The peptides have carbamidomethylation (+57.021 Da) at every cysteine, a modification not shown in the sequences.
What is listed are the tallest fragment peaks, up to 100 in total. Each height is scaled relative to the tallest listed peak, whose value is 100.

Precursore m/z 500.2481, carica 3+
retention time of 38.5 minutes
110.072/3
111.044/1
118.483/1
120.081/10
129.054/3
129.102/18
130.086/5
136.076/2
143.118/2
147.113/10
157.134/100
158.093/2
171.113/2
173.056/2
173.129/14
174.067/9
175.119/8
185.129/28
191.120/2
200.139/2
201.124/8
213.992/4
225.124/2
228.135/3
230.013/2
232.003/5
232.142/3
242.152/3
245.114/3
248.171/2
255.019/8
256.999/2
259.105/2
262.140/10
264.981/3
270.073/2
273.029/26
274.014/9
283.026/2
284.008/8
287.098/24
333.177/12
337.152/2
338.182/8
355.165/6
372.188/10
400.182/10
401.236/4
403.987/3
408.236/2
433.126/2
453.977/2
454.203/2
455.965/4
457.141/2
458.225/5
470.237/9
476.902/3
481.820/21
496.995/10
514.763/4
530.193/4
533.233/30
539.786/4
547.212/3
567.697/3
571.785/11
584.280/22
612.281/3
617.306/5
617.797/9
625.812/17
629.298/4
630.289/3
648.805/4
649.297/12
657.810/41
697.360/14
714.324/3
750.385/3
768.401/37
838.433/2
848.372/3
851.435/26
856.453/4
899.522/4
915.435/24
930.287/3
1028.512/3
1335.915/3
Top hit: ALGDNLM[Oxidation]ALNHADK (confidence 99%)
Formula: C62H103N19O22S
Bond coverage: 12 of 13
Source protein: CCR4-NOT transcription complex subunit 10 (CNOT10, Q9H9A5)
Residues: 545-558
Neutral mass: 1497.722 Da
Residues the ladder does not order: A1-L2
Fragment annotation: 110.07 (imm. H); 129.10 (y1-18); 130.09 (y1-17); 143.12 (int LG-28); 147.11 (y1); 157.13 (a2); 171.11 (int LG); 173.06 (int GD); 185.13 (b2); 200.14 (int NL-28); 228.14 (int NL); 242.15 (b3); 245.11 (y2-17); 262.14 (y2); 287.10 (int GDN); 333.18 (y3); 400.18 (int LGDN); 458.23 (y8^2); 470.24 (y4); 514.76 (y9^2); 539.79 (y10-64^2); 571.79 (y10^2); 584.28 (y5); 625.81 (y12-64^2); 629.30 (y11^2); 648.81 (y12-18^2); 649.30 (y12-17^2); 657.81 (y12^2); 697.36 (y6); 750.39 (y7-18); 768.40 (y7); 851.44 (y8-64); 915.44 (y8); 1028.51 (y9)

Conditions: In terms of species, the sample is from Homo sapiens. The fragmentation method was HCD.